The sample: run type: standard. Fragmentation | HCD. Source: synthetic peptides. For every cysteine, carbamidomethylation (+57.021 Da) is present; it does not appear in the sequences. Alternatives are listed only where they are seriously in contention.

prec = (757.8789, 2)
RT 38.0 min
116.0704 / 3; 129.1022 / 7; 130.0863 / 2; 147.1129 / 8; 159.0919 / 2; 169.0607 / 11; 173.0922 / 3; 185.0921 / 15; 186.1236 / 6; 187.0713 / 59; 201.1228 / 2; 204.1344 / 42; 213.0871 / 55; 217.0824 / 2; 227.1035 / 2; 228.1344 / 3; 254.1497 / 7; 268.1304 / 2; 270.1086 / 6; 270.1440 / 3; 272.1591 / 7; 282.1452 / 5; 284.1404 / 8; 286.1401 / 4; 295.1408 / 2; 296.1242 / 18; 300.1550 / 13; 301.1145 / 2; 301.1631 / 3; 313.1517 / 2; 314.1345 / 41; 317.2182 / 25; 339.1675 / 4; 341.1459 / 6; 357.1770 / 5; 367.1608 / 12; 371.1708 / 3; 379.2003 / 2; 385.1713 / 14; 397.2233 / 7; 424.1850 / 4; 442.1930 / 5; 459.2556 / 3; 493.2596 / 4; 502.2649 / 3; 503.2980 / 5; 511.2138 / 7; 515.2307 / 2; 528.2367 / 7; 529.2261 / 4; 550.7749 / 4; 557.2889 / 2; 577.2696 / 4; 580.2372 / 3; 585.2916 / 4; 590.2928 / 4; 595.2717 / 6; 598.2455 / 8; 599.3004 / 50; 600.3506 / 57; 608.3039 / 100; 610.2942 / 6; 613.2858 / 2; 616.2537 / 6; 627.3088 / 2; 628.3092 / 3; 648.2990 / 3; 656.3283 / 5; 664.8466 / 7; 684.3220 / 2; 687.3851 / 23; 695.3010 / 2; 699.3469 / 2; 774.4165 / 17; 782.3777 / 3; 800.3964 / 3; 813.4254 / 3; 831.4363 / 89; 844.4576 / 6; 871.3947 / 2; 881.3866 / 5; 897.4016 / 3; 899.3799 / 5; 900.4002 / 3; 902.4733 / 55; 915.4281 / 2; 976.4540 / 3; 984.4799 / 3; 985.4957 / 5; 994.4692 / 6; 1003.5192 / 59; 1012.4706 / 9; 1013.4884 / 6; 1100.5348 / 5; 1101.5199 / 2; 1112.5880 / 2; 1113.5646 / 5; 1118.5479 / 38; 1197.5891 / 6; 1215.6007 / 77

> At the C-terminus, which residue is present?
Lysine [K].

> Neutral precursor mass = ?
1513.743 Da = 2 × (m/z − 1.00728).

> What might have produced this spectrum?
EGLPDTAGSSPWLGK (99%)

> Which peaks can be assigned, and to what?
y1-H2O at 129.1022; y1-NH3 at 130.0863; y1 at 147.1129; Imm-W at 159.0919; b2-H2O at 169.0607; internal TA at 173.0922; internal SP at 185.0921; y2-H2O at 186.1236; b2 at 187.0713; y2 at 204.1344; internal PD at 213.0871; internal DT at 217.0824; a3 at 272.1591; b3-H2O at 282.1452; internal PW at 284.1404; internal PDT-H2O at 296.1242; b3 at 300.1550; internal PDT at 314.1345; y3 at 317.2182; internal SPW at 371.1708; b4-H2O at 379.2003; internal PDTA at 385.1713; internal PWL at 397.2233; internal PDTAG at 442.1930; y10-H2O++ at 493.2596; y10++ at 502.2649; y4 at 503.2980; internal PDTAGS at 529.2261; y11-H2O++ at 550.7749; a6 at 585.2916; b6-H2O at 595.2717; y12-H2O++ at 599.3004; y5 at 600.3506; y12++ at 608.3039; b6 at 613.2858; y13-NH3++ at 656.3283; y13++ at 664.8466; b7 at 684.3220; y6 at 687.3851; y7 at 774.4165; y8-H2O at 813.4254; y8 at 831.4363; b10-H2O at 897.4016; y9 at 902.4733; y10 at 1003.5192; y11-H2O at 1100.5348; y11-NH3 at 1101.5199; y11 at 1118.5479; y12-H2O at 1197.5891; y12 at 1215.6007

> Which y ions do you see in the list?
y1, y2, y3, y4, y5, y6, y7, y8, y9, y10, y11, y12 and y13.

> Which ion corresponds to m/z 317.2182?
What appears at m/z 317.2182 is y3, namely the last 3 residues (LGK), charge 1+.

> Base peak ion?
m/z 608.3039 is y12++: the last 12 residues (PDTAGSSPWLGK), charge 2+.